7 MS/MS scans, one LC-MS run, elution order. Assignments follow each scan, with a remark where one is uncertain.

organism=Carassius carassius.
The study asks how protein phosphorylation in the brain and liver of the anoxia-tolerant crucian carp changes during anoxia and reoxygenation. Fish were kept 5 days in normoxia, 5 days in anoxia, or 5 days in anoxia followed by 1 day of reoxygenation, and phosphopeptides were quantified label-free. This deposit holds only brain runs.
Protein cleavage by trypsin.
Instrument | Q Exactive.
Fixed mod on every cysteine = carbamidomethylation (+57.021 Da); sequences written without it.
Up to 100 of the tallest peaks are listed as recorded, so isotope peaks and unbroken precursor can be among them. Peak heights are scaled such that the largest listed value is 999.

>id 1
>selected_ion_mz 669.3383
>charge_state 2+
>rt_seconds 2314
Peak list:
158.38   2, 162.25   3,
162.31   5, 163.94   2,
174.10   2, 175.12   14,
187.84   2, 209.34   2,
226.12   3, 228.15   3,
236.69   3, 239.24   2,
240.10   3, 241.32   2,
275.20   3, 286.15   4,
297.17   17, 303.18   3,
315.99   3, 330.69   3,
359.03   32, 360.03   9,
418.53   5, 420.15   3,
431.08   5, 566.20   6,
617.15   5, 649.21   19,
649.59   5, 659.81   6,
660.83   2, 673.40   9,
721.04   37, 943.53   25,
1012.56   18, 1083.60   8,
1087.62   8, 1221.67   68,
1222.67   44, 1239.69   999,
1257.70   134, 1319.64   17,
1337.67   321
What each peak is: y1 (175.12), y2 (303.18), y6 (673.40), y9 (943.53), b2 (228.15), b5 (566.20), y2-NH3 (286.15), y10-H3PO4 (1012.56), y11-H3PO4 (1083.60), b3-H3PO4 (297.17), parent-NH3++ (660.83), parent (1337.67)
Best candidate: RAS[+79.9663]GNVASLVQR [good]
Chemical formula: C51H93N20O20P
Mass error: +0.6 ppm
Matched intensity: 23%
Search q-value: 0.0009
Neutral mass: 1336.662 Da

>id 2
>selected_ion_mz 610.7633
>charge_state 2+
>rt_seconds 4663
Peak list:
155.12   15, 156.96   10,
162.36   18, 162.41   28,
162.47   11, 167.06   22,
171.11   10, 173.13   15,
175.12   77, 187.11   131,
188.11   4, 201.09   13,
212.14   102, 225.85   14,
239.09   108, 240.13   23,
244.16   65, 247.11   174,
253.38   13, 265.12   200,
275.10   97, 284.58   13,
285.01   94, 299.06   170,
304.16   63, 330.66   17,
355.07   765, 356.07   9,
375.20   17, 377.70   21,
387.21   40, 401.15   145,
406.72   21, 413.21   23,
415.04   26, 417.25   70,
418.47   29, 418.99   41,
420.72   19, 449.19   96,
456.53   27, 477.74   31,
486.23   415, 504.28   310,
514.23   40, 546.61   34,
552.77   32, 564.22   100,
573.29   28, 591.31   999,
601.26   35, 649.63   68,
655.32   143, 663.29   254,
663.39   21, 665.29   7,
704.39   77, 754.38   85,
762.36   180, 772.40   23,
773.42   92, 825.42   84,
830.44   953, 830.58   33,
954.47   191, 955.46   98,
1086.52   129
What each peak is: y1 (175.12), y2 (304.16), y3 (417.25), y4 (504.28), y5 (591.31), y6 (704.39), y5-H2O (573.29), y7-H3PO4 (773.42), y7-H3PO4++ (387.21), y8-H3PO4 (830.44), b2-H2O (275.10), a2 (265.12)
Best candidate: EYGS[+79.9663]LSSLER [firm]
Chemical formula: C48H78N13O22P
Mass error: -0.1 ppm
Matched intensity: 41%
Neutral mass: 1219.512 Da

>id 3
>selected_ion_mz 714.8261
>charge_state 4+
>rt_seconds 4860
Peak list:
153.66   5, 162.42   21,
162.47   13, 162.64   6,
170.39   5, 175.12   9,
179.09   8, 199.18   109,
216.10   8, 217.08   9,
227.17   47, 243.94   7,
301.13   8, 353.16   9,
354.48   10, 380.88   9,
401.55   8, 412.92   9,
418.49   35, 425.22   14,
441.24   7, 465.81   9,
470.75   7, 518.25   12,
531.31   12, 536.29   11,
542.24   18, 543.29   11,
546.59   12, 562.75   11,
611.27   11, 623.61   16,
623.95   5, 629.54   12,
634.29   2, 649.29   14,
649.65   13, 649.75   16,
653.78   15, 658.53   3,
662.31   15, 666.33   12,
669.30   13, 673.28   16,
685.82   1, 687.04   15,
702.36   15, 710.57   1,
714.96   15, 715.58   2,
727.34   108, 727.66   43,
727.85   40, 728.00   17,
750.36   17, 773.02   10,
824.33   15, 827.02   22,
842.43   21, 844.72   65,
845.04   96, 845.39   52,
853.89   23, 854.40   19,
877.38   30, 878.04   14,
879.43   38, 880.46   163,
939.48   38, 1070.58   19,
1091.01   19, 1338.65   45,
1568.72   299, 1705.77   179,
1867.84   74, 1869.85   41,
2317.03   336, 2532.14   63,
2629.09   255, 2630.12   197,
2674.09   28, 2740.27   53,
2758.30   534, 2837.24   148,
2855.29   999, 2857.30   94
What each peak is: y1 (175.12), y3 (425.22), y5 (611.27), y7 (880.46), y11 (1338.65), y12++ (727.34), y13 (1568.72), y14 (1705.77), y15+++ (623.61), y21+++ (877.38), b2 (227.17), b13++ (824.33), y6-NH3 (750.36), y19-H3PO4 (2317.03), y21-H3PO4 (2532.14), a2 (199.18), parent-NH3++++ (710.57), SQH internal (353.16)
Best candidate: LLSQHS[+79.9663]IEYHDDELSELRGESYR [tentative]; or LLS[+79.9663]QHSIEYHDDELSELRGESYR [speculative]
Too few site-determining ions to place the modification firmly.
Neutral mass: 2855.275 Da

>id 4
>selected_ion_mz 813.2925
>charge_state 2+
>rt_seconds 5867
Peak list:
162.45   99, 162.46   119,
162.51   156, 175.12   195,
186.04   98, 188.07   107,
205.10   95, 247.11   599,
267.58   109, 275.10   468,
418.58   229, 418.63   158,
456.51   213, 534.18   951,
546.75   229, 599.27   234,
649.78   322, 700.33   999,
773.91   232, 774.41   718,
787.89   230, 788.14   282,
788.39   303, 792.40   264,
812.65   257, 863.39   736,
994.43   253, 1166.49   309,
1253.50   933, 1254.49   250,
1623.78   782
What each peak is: y1 (175.12), y5 (599.27), y6 (700.33), y7 (863.39), y8 (994.43), y10 (1166.49), y11 (1253.50), b2-H3PO4 (275.10), b5-H3PO4 (534.18)
Best candidate: [+42.0106]-S[+79.9663]YSGDMYTSSSYR [good]
Chemical formula: C65H93N16O29PS
Mass error: -3.0 ppm
Matched intensity: 46%
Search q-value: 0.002
Neutral mass: 1624.570 Da

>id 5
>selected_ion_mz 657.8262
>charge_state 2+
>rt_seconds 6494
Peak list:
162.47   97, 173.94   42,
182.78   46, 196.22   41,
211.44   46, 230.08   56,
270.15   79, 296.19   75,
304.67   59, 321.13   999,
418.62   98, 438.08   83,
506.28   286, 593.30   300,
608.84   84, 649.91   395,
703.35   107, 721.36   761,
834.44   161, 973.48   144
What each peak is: y4 (506.28), y5 (593.30), y6 (721.36), y7 (834.44), y6-H2O (703.35), b3-H3PO4 (270.15), parent-H3PO4++ (608.84)
Best candidate: IS[+79.9663]SLLQSPSFR [tentative]; or ISS[+79.9663]LLQSPSFR [tentative]
Too few site-determining ions to place the modification firmly.
Neutral mass: 1313.638 Da

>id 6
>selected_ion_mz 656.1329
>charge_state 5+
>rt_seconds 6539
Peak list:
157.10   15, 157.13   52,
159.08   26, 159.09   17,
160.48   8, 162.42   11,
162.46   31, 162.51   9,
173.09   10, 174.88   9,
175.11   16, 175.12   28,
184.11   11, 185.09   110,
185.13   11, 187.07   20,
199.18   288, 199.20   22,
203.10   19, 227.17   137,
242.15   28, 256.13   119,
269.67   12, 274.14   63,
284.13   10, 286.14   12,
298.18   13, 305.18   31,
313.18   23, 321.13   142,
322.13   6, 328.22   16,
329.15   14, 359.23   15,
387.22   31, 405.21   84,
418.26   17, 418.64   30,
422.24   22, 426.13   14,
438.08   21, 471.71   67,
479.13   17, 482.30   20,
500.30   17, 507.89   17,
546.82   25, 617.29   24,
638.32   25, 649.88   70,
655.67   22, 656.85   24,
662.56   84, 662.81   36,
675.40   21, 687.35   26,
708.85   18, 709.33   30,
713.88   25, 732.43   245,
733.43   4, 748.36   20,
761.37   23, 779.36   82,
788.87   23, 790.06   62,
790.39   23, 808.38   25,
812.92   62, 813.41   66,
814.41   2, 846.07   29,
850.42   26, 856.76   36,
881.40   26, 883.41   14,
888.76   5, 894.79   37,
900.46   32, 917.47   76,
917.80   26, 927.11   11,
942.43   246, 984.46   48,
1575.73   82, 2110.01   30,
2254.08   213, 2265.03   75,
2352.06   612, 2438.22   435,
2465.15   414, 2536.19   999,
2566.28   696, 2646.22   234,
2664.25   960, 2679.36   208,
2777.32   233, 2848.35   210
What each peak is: y1 (175.12), y3 (405.21), y5++ (329.15), y8 (942.43), y8++ (471.71), y20 (2265.03), y21 (2352.06), y22 (2465.15), y23 (2536.19), y23+++ (846.07), y24 (2664.25), y24+++ (888.76), y25 (2777.32), y26 (2848.35), b2 (227.17), b3 (328.22), b5 (500.30), y14-H3PO4++ (748.36), y21-H3PO4 (2254.08), y23-H3PO4 (2438.22), y24-H3PO4 (2566.28), y24-H2O (2646.22), y25-H3PO4 (2679.36), b5-H2O (482.30), a2 (199.18), PS-CO internal (157.10), AI-CO internal (157.13), SA internal (159.08), TA internal (173.09), TT-CO internal (175.11), PS internal (185.09), AI internal (185.13), TT internal (203.10), IQ internal (242.15), TTA-H2O internal (256.13), TTA internal (274.14), PST internal (286.14), AIQ internal (313.18), LTTA internal (387.22)
Best candidate: LLTTAIQALSAARPEFIASRGS[+79.9663]PSTHDTER [fair]; or LLTTAIQALSAARPEFIAS[+79.9663]RGSPSTHDTER [speculative]; or LLTTAIQALS[+79.9663]AARPEFIASRGSPSTHDTER [speculative]
Too few site-determining ions to place the modification firmly.
Neutral mass: 3275.628 Da

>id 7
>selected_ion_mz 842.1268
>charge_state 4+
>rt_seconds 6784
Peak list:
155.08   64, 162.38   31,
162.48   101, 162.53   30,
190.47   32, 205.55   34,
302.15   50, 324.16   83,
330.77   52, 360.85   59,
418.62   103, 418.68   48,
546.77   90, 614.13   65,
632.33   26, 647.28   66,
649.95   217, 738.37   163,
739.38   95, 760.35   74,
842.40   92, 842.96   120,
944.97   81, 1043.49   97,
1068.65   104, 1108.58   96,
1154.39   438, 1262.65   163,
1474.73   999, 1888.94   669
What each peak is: y9 (1108.58), y11 (1262.65), y13 (1474.73), y17 (1888.94), y17++ (944.97), b9 (1154.39), PG internal (155.08), PGF internal (302.15), PPE internal (324.16)
Best candidate: GGWHSQEEY[+79.9663]PPEPGFLPDGPPLSEHELQR [tentative]; or GGWHS[+79.9663]QEEYPPEPGFLPDGPPLSEHELQR [speculative]
Too few site-determining ions to place the modification firmly.
Neutral mass: 3364.478 Da